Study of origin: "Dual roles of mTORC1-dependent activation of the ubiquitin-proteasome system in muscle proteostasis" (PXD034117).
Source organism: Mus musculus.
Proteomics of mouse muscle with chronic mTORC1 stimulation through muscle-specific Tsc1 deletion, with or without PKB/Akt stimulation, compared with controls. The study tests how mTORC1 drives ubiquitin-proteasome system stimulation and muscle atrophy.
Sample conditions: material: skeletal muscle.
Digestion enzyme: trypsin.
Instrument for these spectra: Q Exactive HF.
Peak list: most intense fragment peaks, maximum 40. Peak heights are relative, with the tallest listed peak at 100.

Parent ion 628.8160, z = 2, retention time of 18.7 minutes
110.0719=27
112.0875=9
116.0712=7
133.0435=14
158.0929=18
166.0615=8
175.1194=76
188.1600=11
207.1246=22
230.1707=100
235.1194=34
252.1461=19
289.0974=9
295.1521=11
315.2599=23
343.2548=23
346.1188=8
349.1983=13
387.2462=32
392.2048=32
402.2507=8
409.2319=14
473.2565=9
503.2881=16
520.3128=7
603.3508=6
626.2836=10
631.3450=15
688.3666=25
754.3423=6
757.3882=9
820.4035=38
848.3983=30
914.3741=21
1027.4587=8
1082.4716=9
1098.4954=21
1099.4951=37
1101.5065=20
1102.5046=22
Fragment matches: {"110.0719": "imm H", "112.0875": "imm R-NH3", "133.0435": "imm C(cam)", "158.0929": "y1-NH3", "175.1194": "y1", "207.1246": "int. PH-CO", "230.1707": "whole tag", "235.1194": "int. PH", "289.0974": "int. C[Carbamidomethyl]Q", "295.1521": "y2-NH3", "315.2599": "a1", "343.2548": "b1", "346.1188": "int. C[Carbamidomethyl]QG", "392.2048": "y3-NH3", "409.2319": "y3", "503.2881": "b2", "603.3508": "a3", "626.2836": "y5", "631.3450": "b3", "688.3666": "b4", "754.3423": "y6", "820.4035": "a5", "848.3983": "b5", "914.3741": "y7"}
Leading candidate: [TMT6plex]-IC[Carbamidomethyl]QGC[Carbamidomethyl]PHR - 99%
PTMs: a TMT 6/10/11-plex tag on the N-terminus, carbamidomethylation on C2 and carbamidomethylation on C5
Monoisotopic mass: 1255.6117 Da
Mass error: +4.6 ppm
Precursor neutral mass: 1255.617 Da
Stretches of unproven order: P6-H7